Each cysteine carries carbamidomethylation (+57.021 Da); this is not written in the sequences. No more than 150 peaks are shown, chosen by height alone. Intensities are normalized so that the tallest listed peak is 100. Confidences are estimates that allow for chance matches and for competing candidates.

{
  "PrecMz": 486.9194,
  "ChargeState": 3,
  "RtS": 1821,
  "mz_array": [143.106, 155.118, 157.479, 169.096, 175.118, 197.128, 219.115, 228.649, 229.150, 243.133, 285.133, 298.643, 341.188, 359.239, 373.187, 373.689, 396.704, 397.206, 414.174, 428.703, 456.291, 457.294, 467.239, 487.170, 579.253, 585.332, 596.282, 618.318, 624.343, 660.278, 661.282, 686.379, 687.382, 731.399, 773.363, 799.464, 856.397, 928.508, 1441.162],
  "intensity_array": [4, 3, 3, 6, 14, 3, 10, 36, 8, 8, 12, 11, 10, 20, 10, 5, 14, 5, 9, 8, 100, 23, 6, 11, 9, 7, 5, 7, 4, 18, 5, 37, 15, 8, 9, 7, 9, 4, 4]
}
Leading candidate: M[Oxidation]VFHEITEPAIR
Estimated confidence: very strong
PTMs: oxidation on M1
Formula: C65H103N17O19S
Theoretical neutral mass: 1457.7337 Da
Source protein: DNA topoisomerase 1 (topA, A0R5D9)
Protein's organism: Mycolicibacterium smegmatis
Observed mass: 1457.736 Da
Assignments:
- internal PA, 169.096
- y1+, 175.118
- a2+, 219.115
- y4++, 228.649
- y4++ M+1, 229.150
- internal EI, 243.133
- internal FH, 285.133
- y3+, 359.239
- internal FHE, 414.174
- b7-H2O++, 428.703
- y4+, 456.291
- y4+ M+1, 457.294
- b4-CH4SO+, 467.239
- y5+, 585.332
- b5-CH4SO+, 596.282
- b5+, 660.278
- b5+ M+1, 661.282
- y6+, 686.379
- y6+ M+1, 687.382
- b6+, 773.363
- y7+, 799.464
- b7-H2O+, 856.397
- y8+, 928.508

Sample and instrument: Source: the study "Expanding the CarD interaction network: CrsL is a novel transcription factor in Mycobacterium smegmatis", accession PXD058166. Organism of origin: Mycolicibacterium smegmatis. Conditions of this sample: material: cells; genotype: ApeB-FLAG; treatment: anhydrotetracycline induction; dose: 10 ng/mL anhydrotetracycline; time: exponential phase (6 h); medium: Middlebrook 7H9 with 0.2% glycerol and 0.05% Tween 80; extract: anti-FLAG immunoprecipitation eluate. Digest: trypsin. Precursors were fragmented using HCD; instrument: Orbitrap Fusion Lumos.